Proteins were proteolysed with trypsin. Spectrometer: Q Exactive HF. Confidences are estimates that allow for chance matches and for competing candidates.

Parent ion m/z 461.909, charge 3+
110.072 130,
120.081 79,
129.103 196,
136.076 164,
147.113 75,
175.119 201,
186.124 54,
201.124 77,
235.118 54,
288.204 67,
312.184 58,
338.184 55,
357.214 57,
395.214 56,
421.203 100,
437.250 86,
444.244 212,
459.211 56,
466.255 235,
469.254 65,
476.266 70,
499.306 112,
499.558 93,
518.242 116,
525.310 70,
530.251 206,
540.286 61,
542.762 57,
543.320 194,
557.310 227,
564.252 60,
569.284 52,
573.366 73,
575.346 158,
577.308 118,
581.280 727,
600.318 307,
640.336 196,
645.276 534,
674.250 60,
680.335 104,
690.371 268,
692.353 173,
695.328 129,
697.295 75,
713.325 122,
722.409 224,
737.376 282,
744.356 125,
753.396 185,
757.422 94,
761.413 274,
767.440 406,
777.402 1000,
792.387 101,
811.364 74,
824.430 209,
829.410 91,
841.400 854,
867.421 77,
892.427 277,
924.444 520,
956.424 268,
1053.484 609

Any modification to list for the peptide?
Yes. Modification(s): oxidation on M10.

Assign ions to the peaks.
  175.119 y1
  312.184 y2
  459.211 y3
  530.251 y4
  645.276 y5
  744.356 y6
  841.400 y7
  421.203 y7++
  956.424 y8
  542.762 y9++
  543.320 b5
  395.214 y3-CH4SO
  466.255 y4-CH4SO
  581.280 y5-CH4SO
  777.402 y7-CH4SO
  892.427 y8-CH4SO
  525.310 b5-H2O
  722.409 b7-NH3
  692.353 precursor++
  357.214 int LKD
  444.244 int SLKD
  110.072 immonium H

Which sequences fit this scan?
VSLKDPVDAM(ox)HR (confidence 99%)

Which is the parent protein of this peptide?
Rhoptry kinase family protein ROP42 (Incomplete catalytic triad) (BN1205_038540, A0A0F7URY1, Toxoplasma gondii), residues 312 to 323; it is shared, with other genes numbering 2.

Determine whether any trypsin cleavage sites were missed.
1, after K4.

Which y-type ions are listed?
y1, y2, y3, y4, y5, y6, y7, y8 and y9.